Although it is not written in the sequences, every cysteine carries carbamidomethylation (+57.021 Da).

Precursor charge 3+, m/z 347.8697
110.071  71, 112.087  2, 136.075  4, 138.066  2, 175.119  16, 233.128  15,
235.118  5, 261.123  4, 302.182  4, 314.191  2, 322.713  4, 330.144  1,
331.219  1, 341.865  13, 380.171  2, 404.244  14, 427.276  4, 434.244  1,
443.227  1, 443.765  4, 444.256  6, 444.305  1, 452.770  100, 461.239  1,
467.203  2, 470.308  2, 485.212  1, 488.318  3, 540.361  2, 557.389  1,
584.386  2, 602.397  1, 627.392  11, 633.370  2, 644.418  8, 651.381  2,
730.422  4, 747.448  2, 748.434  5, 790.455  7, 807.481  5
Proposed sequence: HPYSIIRR
Assignment confidence: almost certain, 99%
Modifications: none | Formula: C47H76N16O11 | Calculated mass: 1040.5879 Da | Matched intensity: 94% | From protein: Vascular endothelial growth factor D (VEGFD, O43915) | Species: Homo sapiens | Precursor neutral mass: 1040.587 Da
Interpreted peaks:
110.071 → imm. H
112.087 → imm. R-NH3
136.075 → imm. Y
175.119 → y1
233.128 → internal-PY-CO
235.118 → b2
261.123 → internal-PY
302.182 → y7+++
314.191 → y2-NH3
322.713 → y5++
331.219 → y2
341.865 → precursor-H2O+++
380.171 → b3-H2O
404.244 → y6++
427.276 → y3-NH3
434.244 → b7++
443.765 → y7-H2O++
444.256 → y7-NH3++
444.305 → y3
452.770 → y7++
461.239 → internal-PYSI
467.203 → b4-H2O
470.308 → internal-SIIR
485.212 → b4
540.361 → y4-NH3
557.389 → y4
627.392 → y5-NH3
644.418 → y5
730.422 → internal-PYSIIR
790.455 → y6-NH3
807.481 → y6

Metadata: The biological material was derived from Homo sapiens. The protease used was trypsin. Spectra were acquired by HCD fragmentation.